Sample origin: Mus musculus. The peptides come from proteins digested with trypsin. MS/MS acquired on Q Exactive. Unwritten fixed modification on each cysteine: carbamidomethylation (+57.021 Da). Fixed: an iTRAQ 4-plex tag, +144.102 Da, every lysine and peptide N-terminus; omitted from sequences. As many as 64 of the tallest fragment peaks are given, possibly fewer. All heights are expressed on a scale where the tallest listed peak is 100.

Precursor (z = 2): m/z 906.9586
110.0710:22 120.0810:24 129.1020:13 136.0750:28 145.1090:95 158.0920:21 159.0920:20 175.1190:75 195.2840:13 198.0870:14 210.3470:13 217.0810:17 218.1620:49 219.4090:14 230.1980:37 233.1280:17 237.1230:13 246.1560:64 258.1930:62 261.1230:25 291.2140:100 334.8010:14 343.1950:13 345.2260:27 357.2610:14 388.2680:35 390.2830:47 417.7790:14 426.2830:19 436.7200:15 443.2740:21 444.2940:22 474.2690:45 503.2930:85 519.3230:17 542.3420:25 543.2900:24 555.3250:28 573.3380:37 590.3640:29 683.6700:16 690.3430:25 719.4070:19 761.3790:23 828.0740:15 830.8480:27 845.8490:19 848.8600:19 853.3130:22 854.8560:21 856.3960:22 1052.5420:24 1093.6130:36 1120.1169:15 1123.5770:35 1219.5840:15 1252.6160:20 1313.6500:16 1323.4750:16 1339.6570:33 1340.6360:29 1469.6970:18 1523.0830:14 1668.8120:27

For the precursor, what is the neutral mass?
In daltons, 1811.903, from (m/z − 1.00728) × 2.

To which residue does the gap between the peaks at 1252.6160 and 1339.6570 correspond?
It works out to 87.0410, which fits serine (S) (residue mass 87.0320).

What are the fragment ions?
145.11 cleaved tag | 503.29 y4 | 175.12 y1 | 246.16 b1 | 218.16 a1 | 474.27 b3 | 1123.58 y10 | 1339.66 y12 | 136.08 imm Y | 345.23 b2 | 690.34 b5 | 543.29 b4-H2O | 1052.54 y9 | 761.38 b6 | 158.09 y1-NH3 | 1252.62 y11

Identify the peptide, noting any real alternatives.
TVESEAASYLDQISR (confidence 99%)

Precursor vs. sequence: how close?
Since the calculated m/z is 906.9584, the error works out to +0.2 ppm.

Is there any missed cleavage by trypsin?
No missed sites.

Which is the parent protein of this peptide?
Proteasome activator complex subunit 3 (Psme3, P61290), residues 167 to 181.